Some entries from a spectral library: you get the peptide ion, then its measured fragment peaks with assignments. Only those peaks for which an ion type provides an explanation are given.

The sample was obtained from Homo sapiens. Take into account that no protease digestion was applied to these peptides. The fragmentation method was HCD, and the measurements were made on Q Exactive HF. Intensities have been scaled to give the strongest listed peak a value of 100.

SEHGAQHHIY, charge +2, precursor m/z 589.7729
(86.097) 19 immonium L/I
(110.072) 100 immonium H
(189.088) 8 a2
(217.082) 6 b2
(336.131) 6 b3-H2O
(354.142) 9 b3
(442.693) 39 b8++
(481.734) 19 y8++
(499.235) 10 b9++
(719.322) 6 a7
(747.321) 23 b7
How sure: confident

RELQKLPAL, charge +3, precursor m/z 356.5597
(84.045) 5 immonium E-H2O
(84.082) 13 immonium K-NH3
(86.097) 100 immonium L/I
(132.102) 44 y1
(141.103) 8 int PA-CO
(169.098) 7 int PA
(286.152) 5 b2
(300.193) 3 y3
(375.736) 16 b6-H2O++
(384.741) 14 b6++
(399.236) 4 b3
(468.787) 4 b8++
(527.296) 6 b4
(655.390) 5 b5
How sure: confident